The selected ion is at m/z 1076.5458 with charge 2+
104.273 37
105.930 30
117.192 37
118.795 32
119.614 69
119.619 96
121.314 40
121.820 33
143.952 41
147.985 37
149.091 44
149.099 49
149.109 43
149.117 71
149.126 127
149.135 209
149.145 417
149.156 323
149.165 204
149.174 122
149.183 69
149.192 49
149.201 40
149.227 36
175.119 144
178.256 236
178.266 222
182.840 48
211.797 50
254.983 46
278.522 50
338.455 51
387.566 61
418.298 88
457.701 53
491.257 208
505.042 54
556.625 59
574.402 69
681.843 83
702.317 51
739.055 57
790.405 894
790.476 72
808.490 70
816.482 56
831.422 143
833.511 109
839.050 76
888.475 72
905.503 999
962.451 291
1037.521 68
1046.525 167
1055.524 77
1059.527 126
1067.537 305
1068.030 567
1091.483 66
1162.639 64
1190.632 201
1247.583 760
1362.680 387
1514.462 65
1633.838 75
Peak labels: {"175.12": "y1", "491.26": "y4", "790.41": "y7", "962.45": "y9", "1247.58": "y12", "418.30": "b1", "574.40": "b2", "790.48": "b4", "905.50": "b5", "1190.63": "b8", "1362.68": "b10", "681.84": "b10++", "831.42": "b13++", "888.48": "b5-NH3", "1162.64": "a8", "1067.54": "parent-H2O++", "1068.03": "parent-NH3++"}
Best hit: [TMTpro]-LRSEDGVEGDLGETQSR
Reliability: very strong, 99%
Mods: a TMTpro tag on the N-terminus; Molecular formula: C81[13C]7H147N25[15N]2O35; Calculated mass: 2151.0728 Da; Precursor mass error: +2.0 ppm; Matched intensity: 56%; Backbone bonds with an ion: 8 of 16; From protein: AHNAK nucleoprotein (Ahnak, E9Q616); Taxon: Mus musculus; Observed mass: 2151.077 Da

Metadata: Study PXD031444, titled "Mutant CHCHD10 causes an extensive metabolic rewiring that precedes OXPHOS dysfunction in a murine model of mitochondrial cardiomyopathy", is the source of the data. In terms of species, the sample is from Mus musculus. Sample details: material: heart. Protein cleavage by trypsin. Which instrument and fragmentation? Orbitrap Fusion Lumos and HCD.